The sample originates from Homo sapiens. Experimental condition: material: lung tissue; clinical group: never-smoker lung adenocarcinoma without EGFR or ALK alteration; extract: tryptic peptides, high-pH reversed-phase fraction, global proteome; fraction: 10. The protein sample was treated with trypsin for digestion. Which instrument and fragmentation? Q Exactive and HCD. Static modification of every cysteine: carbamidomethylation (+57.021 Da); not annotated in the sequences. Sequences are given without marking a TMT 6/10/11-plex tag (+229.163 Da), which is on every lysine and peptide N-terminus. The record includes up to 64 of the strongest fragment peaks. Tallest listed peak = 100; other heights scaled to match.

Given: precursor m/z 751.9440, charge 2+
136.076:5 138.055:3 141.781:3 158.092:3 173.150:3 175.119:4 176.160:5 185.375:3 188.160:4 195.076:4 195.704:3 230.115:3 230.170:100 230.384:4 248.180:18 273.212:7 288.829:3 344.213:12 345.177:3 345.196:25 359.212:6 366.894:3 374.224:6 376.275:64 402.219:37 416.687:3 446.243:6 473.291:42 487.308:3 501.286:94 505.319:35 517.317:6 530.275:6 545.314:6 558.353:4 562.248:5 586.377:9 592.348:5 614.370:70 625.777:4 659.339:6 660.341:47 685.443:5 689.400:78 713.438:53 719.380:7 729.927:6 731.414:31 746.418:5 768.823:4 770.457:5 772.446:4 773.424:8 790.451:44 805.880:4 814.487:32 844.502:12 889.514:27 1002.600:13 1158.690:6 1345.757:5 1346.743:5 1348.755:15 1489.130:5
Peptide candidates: {"DGVIVTPSEK": 0.99}
Modified residues: only the fixed ones; Formula: C61[13C]8H117N13[15N]2O21; Theoretical neutral mass: 1501.8758 Da; Matched intensity: 72%; Backbone bonds with an ion: 9 of 9; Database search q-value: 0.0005; Species: Homo sapiens; Cleavage: one end was not made by the enzyme
Ion assignments: 230.17 [intact tag]; 345.20 [b1]; 374.22 [a2]; 376.28 [y1]; 402.22 [b2]; 473.29 [a3]; 487.31 [y2-H2O]; 501.29 [b3]; 505.32 [y2]; 586.38 [a4]; 592.35 [y3]; 614.37 [b4]; 685.44 [a5]; 689.40 [y4]; 713.44 [b5]; 772.45 [y5-H2O]; 773.42 [y5-NH3]; 790.45 [y5]; 814.49 [b6]; 889.51 [y6]; 1002.60 [y7]; 1158.69 [y9]